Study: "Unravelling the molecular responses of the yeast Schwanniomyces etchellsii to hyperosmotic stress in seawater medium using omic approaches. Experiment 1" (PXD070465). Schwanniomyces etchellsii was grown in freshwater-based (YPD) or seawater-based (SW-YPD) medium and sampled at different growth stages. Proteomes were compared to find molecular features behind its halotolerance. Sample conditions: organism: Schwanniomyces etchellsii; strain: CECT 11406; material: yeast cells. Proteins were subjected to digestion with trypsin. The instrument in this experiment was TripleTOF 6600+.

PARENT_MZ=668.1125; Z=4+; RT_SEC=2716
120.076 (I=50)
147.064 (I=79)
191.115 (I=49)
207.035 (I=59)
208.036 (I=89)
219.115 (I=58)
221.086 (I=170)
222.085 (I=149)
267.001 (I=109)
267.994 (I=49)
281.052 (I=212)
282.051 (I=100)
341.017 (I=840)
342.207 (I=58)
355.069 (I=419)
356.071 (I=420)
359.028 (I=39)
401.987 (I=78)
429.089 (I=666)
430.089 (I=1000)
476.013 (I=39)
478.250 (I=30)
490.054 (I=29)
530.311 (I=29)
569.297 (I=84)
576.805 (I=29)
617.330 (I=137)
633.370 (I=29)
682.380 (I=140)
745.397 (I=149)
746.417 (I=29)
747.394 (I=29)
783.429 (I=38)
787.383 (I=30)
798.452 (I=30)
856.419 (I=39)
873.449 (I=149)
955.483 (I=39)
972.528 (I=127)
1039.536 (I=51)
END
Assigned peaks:
530.311 → y_4
617.330 → y_5 +S
745.397 → y_6 +Q
873.449 → y_7 +Q
972.528 → y_8 +V
219.115 → b_2 +AF
856.419 → y_7-17
955.483 → y_8-17
478.250 → y_8-17(2+)
191.115 → a_2
Possible identities:
1. AFPLADTALTQQILDVVQQSQNLR - 0.90
Modifications: none | Molecular formula: C117H193N33O38 | Theoretical neutral mass: 2668.4184 Da | Mass error: +0.9 ppm | Backbone bonds with an ion: 6 of 23 | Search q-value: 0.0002